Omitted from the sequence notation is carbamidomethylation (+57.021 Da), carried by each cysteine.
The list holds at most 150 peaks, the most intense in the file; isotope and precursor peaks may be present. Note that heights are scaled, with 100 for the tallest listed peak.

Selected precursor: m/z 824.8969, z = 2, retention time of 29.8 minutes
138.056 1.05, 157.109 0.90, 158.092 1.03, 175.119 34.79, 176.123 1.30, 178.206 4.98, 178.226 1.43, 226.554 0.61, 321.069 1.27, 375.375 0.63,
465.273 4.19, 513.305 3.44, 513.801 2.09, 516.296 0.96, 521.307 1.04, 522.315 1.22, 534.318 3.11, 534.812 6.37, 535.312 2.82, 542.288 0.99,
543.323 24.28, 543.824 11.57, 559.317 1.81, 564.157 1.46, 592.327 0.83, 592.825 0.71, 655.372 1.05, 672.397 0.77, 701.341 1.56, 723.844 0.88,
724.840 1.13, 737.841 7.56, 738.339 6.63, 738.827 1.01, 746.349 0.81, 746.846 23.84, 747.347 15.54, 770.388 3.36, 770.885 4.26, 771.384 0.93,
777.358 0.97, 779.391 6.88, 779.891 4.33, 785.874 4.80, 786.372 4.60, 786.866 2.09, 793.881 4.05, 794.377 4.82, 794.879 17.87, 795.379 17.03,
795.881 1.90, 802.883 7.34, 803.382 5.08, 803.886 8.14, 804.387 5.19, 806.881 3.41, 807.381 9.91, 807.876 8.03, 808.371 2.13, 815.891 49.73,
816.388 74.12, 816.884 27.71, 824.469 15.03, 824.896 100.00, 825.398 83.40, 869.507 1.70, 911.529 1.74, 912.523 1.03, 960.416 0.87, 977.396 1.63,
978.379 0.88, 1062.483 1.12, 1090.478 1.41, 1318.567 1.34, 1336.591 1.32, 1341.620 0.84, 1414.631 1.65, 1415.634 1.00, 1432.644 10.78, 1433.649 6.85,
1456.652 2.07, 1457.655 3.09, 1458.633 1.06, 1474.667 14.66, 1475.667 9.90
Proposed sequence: CCQDGVTRLPMRR (0.99)
PTMs: only the fixed ones
Molecular formula: C64H113N25O20S3
Monoisotopic mass: 1647.7756 Da
Error: +2.2 ppm
Matched intensity: 68%
Cleavages seen: 7 of 12
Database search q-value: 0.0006
Interpreted peaks: 824.896 precursor^2+, 825.398 precursor^2+ isotope, 816.388 precursor-17^2+, 815.891 precursor-18^2+, 175.119 y1, 816.884 precursor-17^2+ isotope, 543.323 y9^2+, 1474.667 b12, 543.824 y9^2+ isotope, 1475.667 b12 isotope, 737.841 b12^2+, 738.339 b12^2+ isotope, 534.812 y9-17^2+, 465.273 y7^2+, 534.318 y9-18^2+, 1457.655 b12-17, 535.312 y9-17^2+ isotope, 1456.652 b12-18, 559.317 y4, 911.529 y7-18, 977.396 b8, 564.157 b4, 1090.478 b9, 1318.567 b11, 176.123 y1 isotope, 321.069 b2, 1062.483 a9, 655.372 y5-17, 158.092 y1-17, 542.288 y4-17, 157.109 y1-18, 592.327 y10-17^2+, 672.397 y5, 592.825 y10-17^2+ isotope

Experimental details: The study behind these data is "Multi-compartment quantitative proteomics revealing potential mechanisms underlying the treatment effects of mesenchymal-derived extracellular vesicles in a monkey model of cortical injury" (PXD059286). In terms of species, the sample is from Macaca mulatta. The sample: material: depleted plasma; health: cortical injury of primary motor cortex; time: 14 days after injury (before second infusion). Enzymatic digestion was performed using trypsin. The measurements used Orbitrap Fusion Lumos as the mass spectrometer and HCD for fragmentation.